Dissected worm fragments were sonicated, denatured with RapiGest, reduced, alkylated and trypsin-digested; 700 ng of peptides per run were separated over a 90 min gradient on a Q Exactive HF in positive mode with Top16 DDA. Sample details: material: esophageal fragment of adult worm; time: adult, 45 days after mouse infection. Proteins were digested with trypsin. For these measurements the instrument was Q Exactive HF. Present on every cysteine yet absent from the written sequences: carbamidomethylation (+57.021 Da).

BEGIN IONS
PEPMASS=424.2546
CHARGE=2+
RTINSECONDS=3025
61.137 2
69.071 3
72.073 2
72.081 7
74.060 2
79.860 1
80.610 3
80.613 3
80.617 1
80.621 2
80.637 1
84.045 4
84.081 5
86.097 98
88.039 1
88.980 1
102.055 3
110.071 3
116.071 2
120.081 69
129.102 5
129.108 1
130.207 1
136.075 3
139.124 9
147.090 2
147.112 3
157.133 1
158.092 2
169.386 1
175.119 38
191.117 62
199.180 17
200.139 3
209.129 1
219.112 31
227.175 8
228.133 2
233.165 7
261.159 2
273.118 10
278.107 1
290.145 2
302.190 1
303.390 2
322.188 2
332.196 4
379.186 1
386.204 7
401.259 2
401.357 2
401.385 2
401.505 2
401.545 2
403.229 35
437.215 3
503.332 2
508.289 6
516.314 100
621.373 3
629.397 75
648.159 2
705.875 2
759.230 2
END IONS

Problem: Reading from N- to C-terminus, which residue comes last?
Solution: Arginine (R)

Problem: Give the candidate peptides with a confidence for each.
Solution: {"AFIIIDR": "99%"}

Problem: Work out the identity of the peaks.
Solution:
- 175.119: y(1)
- 290.145: y(2)
- 403.229: y(3)
- 516.314: y(4)
- 629.397: y(5)
- 219.112: b(2)
- 332.196: b(3)
- 158.092: y(1)-NH3
- 273.118: y(2)-NH3
- 386.204: y(3)-NH3
- 191.117: a(2)
- 199.180: int. II-CO
- 227.175: int. II
- 233.165: int. FI-CO
- 261.159: int. FI
- 86.097: imm(L/I)
- 88.039: imm(D)
- 120.081: imm(F)

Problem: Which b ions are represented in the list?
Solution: b2 and b3.

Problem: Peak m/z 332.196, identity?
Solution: m/z 332.196 is labelled b(3), which refers to the first 3 residues (AFI), charge 1+.

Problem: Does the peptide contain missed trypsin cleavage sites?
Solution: None were missed.